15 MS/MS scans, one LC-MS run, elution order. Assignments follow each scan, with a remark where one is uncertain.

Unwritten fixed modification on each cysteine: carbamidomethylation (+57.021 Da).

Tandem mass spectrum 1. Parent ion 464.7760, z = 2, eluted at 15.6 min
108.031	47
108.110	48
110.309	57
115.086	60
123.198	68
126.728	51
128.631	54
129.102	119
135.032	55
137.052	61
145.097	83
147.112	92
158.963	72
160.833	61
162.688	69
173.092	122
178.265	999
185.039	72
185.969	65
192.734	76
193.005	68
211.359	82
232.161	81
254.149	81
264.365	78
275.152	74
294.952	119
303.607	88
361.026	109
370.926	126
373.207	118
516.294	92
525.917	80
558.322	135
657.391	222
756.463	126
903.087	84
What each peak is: y_1 at 147.112, y_3 at 373.207, y_5 at 558.322, y_6 at 657.391, y_7 at 756.463, b_2 at 173.092, y_1-H2O at 129.102, b_3-H2O at 254.149, a_2 at 145.097
Sequence: ATVVGKPEK (99%)

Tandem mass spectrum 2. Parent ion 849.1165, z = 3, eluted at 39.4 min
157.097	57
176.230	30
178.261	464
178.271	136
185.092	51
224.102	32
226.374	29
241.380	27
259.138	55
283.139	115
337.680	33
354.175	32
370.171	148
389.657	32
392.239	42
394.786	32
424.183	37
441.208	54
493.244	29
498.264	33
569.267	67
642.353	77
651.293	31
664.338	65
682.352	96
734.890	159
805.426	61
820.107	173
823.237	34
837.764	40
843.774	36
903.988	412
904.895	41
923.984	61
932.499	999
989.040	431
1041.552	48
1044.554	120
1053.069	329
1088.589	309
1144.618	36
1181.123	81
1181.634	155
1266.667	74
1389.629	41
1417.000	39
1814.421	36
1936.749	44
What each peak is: y_8 at 805.426, y_12^2 at 642.353, y_14^2 at 734.890, y_17^2 at 903.988, y_18^2 at 932.499, y_19^2 at 989.040, y_20^2 at 1053.069, y_21^2 at 1088.589, y_23^2 at 1181.123, y_24^3 at 820.107, b_2 at 185.092, b_4 at 370.171, b_5 at 441.208, b_6 at 569.267, b_7 at 682.352, y_10-NH3 at 1041.552, y_12-NH3 at 1266.667, y_18-NH3^2 at 923.984, y_20-NH3^2 at 1044.554, b_3-H2O at 224.102, b_5-NH3 at 424.183, b_7-H2O at 664.338, a_2 at 157.097, internal PGQ at 283.139, internal QPQ at 354.175, y_23^2+i at 1181.634
Sequence: SPGQAQLGPQLGQPQPRPPPQGGPR (90%)

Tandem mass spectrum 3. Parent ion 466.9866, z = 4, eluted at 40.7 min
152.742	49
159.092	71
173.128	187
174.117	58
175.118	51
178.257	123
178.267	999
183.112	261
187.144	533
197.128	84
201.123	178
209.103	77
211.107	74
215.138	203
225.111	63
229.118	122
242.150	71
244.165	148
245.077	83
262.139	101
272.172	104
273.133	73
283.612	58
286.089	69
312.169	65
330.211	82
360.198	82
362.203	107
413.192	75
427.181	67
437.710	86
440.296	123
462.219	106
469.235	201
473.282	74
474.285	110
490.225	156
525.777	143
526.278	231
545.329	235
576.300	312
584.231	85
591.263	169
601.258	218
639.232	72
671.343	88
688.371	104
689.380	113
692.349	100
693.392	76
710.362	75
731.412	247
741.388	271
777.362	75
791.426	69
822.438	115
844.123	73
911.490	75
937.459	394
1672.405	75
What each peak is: y_6 at 693.392, y_7 at 822.438, y_8 at 937.459, y_8^2 at 469.235, y_9^2 at 525.777, y_10^2 at 576.300, b_5 at 601.258, y_2-NH3 at 201.123, b_5-NH3 at 584.231
Sequence: NKDDQITLDEFKEAAK (90%)

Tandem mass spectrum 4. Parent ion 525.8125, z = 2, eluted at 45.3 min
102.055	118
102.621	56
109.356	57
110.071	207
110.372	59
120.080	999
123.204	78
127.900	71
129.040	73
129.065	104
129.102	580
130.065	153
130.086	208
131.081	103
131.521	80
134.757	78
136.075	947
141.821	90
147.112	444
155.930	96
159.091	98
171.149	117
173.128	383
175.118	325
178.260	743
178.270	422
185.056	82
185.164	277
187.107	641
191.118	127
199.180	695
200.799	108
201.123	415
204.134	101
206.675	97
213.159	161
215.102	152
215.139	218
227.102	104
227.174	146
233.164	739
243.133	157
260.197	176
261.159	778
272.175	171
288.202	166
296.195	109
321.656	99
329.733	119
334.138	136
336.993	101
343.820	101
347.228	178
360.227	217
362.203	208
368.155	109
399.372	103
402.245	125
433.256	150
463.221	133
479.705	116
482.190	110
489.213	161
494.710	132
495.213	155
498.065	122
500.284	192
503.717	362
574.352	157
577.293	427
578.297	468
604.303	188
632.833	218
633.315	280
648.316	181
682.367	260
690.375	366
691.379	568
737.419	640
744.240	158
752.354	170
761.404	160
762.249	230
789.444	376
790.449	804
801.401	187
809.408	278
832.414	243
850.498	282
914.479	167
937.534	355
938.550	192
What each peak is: y_1 at 147.112, y_5 at 574.352, y_6 at 737.419, y_7 at 850.498, y_8 at 937.534, b_2 at 201.123, y_1-H2O at 129.102, y_1-NH3 at 130.086, b_3-H2O at 296.195, a_2 at 173.128, immonium Y at 136.075
Sequence: LSIYDALKK (98%)

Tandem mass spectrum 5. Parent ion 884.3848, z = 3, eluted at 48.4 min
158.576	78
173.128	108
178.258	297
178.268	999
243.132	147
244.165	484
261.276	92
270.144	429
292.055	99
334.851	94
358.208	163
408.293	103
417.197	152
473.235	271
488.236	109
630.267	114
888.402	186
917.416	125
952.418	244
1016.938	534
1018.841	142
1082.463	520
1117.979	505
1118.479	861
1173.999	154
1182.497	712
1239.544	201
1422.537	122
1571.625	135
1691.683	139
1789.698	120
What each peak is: y_2 at 244.165, y_3 at 358.208, y_4 at 473.235, y_8 at 917.416, y_16^2 at 952.418, y_17^2 at 1016.938, y_18^2 at 1082.463, y_19^2 at 1117.979, y_20^2 at 1182.497, b_4 at 417.197, b_5 at 488.236, b_3-H2O at 270.144, internal IE at 243.132, y_19^2+i at 1118.479
Sequence: SSIEAMEESDRPCEISEIDDNPK (90%)

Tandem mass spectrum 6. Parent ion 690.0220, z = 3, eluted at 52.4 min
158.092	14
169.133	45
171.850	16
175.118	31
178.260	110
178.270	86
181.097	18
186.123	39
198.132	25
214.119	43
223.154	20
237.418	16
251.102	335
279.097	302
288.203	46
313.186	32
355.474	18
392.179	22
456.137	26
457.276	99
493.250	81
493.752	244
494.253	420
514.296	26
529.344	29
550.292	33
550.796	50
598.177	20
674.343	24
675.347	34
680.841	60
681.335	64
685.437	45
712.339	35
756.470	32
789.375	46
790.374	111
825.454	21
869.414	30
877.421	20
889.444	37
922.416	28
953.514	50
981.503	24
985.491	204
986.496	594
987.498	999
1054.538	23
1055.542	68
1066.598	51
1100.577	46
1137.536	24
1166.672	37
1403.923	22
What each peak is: y_1 at 175.118, y_2 at 288.203, y_4 at 529.344, y_6 at 685.437, y_7 at 756.470, y_1-NH3 at 158.092
Sequence: GFGVDHGQVAEQSAGVLQLR (90%)
Probable co-eluting peptide: DYIPVDQEELR, 2+, precursor 688.84. Ions: b_2 at 279.097, b_3 at 392.179, y_5 at 674.343, y_6 at 789.375, y_8 at 985.491

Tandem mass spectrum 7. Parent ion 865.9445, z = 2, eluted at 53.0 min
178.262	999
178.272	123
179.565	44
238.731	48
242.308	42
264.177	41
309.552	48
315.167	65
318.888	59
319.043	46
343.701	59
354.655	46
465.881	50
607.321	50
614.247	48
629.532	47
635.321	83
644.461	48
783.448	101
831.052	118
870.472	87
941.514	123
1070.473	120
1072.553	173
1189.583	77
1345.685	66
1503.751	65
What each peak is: y_8 at 783.448, y_9 at 870.472, y_10 at 941.514, y_11 at 1072.553, y_14 at 1345.685, b_3 at 315.167
Sequence: SNIASSVMASPGGLNAVR (90%)

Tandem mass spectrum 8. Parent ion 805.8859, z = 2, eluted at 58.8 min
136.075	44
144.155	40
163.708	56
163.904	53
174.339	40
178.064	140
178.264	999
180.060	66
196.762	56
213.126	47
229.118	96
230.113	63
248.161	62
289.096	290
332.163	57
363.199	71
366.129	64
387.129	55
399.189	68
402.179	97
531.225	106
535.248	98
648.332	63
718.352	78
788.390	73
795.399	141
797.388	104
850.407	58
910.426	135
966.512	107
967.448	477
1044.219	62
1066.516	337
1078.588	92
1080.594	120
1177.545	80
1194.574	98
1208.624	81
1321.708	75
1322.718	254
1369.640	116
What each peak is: y_3 at 363.199, y_5 at 535.248, y_6 at 648.332, y_7 at 795.399, y_8 at 910.426, y_9 at 967.448, y_10 at 1066.516, y_11 at 1194.574, b_2 at 229.118, y_11-NH3 at 1177.545, b_4-H2O at 399.189
Sequence: LDSTQVGDFLGDSTR (99%)

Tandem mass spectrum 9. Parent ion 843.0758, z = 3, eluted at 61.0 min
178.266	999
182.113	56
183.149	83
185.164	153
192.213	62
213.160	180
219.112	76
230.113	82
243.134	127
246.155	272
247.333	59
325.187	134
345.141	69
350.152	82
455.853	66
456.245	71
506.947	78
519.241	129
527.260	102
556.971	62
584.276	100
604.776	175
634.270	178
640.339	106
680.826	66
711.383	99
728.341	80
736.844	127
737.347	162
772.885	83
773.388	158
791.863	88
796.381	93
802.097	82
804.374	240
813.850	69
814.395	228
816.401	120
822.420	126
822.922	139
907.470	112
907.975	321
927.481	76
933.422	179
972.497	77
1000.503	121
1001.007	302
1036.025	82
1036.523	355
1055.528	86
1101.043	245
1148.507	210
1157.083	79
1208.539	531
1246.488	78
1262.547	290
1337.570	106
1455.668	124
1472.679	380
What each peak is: y_4 at 519.241, y_5 at 634.270, y_7 at 804.374, y_8 at 933.422, y_10 at 1148.507, y_11 at 1262.547, y_13 at 1472.679, y_13^2 at 736.844, b_2 at 230.113, b_3 at 345.141, b_8 at 814.395, b_9 at 927.481, b_10 at 1055.528, y_13-NH3 at 1455.668, y_13-NH3^2 at 728.341, y_14-H2O^2 at 791.863, b_8-H2O at 796.381, internal PLN at 325.187, y_13^2+i at 737.347
Sequence: TQDGVALEIQPLNSQEGIDNEEK (99%)

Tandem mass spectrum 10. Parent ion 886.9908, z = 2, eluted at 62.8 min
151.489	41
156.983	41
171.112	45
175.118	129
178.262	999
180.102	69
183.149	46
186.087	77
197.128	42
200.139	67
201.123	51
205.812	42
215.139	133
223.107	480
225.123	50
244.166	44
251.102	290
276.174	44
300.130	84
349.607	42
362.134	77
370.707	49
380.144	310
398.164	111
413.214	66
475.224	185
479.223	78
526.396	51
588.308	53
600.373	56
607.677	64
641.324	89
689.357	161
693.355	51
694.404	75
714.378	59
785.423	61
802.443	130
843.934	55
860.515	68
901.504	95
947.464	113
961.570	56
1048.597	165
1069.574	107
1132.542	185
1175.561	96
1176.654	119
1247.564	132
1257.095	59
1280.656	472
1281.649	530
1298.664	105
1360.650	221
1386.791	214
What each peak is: y_1 at 175.118, y_8 at 860.515, y_9 at 961.570, y_10 at 1048.597, y_11 at 1176.654, y_13 at 1386.791, b_2 at 171.112
Sequence: AVSEPIQSTSLIGTLTR (90%)

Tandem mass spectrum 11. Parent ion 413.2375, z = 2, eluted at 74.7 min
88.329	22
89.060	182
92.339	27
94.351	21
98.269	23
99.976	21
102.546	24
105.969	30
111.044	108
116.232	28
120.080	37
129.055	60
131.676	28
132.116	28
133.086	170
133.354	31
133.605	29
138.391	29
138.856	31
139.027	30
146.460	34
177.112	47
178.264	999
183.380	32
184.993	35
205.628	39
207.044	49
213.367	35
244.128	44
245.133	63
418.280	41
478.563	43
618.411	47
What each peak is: b_3 at 244.128
Sequence: SGVPRPGR (60%)

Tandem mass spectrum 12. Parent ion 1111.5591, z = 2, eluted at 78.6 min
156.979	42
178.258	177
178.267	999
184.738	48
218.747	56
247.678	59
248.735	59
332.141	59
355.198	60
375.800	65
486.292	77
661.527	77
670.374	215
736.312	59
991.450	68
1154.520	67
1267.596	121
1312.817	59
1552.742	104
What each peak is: y_4 at 486.292, y_6 at 670.374, b_9 at 991.450, b_10 at 1154.520, b_11 at 1267.596, b_13 at 1552.742, internal PEK at 355.198
Sequence: [Gln->pyro-Glu]-QIIEDQSGHYIWVPSPEKL (90%)

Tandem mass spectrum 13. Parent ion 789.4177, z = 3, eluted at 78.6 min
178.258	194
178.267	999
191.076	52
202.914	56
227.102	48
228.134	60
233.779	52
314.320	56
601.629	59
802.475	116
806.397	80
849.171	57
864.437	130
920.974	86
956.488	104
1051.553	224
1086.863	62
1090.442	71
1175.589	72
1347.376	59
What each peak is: y_8 at 806.397, y_17^2 at 864.437, y_18^2 at 920.974, y_19^2 at 956.488, b_2 at 228.134
Sequence: LNQVAISQALSNALHSLDGATSR (60%)

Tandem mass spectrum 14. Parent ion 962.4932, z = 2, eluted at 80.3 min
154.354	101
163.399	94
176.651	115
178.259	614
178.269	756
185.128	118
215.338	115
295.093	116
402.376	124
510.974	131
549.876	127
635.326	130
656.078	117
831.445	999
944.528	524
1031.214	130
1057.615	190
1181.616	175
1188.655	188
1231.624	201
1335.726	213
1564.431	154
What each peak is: y_6 at 635.326, y_8 at 831.445, y_9 at 944.528, y_10 at 1057.615, y_11 at 1188.655, y_12 at 1335.726, b_2 at 185.128
Sequence: LAM[Oxidation]QEFMILPVGAANFR (90%)

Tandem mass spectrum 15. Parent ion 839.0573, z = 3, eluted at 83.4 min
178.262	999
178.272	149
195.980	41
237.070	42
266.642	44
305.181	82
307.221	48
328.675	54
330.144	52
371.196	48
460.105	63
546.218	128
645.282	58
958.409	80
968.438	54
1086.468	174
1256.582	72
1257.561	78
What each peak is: y_3 at 305.181, y_9 at 958.409, y_11 at 1086.468, y_13 at 1256.582, b_3 at 330.144, b_5 at 546.218, b_6 at 645.282
Sequence: [Gln->pyro-Glu]-QAFTDVATGSLGQGLGAACGMAYTGK (90%)

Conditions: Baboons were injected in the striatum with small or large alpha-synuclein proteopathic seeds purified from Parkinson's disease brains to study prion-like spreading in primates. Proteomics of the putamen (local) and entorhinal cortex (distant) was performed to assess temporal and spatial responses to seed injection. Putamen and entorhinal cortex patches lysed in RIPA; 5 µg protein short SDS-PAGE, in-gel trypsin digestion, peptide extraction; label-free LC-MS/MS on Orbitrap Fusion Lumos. Sample details: organism: Papio (baboon). Digestion enzyme: trypsin. The peptide ions were fragmented by HCD; the mass spectrometer was Orbitrap Fusion Lumos.